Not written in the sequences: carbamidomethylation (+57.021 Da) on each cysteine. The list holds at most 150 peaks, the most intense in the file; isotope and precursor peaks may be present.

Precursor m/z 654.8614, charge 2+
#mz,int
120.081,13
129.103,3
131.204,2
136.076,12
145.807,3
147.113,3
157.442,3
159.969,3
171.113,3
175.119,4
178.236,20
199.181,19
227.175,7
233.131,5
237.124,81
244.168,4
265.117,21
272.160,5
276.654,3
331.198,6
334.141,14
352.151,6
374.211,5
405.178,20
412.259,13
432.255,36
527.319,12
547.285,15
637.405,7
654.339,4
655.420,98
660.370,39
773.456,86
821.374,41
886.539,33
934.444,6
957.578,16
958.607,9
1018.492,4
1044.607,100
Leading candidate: TYSAILLDGSLR (0.99)
Modifications: none | Precursor mass error: -0.2 ppm | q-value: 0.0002 | Source protein: [histone H3]-trimethyl-L-lysine(9) demethylase (LOC113505720, A0A7E5WVY9) | Order not fixed by the main ion series: T1-Y2, G9-L11
Marked peaks: imm Y 136.076, y1 175.119, int(IL-CO) 199.181, int(IL) 227.175, a2 237.124, b2 265.117, int(SAI) 272.160, b3-H2O 334.141, b3 352.151, b4-H2O 405.178, y4 432.255, y5 547.285, y6 660.370, y7 773.456, y8 886.539, y9 957.578, y10 1044.607

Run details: The study covers Spodoptera frugiperda and Trichoplusia ni. Recorded for this sample: strain: High Five; material: cells; extract: tryptic peptides, high pH reversed-phase prefractionated; method: MaxQuant Andromeda peak list, HCD FTMS. Protease: trypsin. Where isotope peaks gave a fragment's charge, it was converted to its singly charged m/z.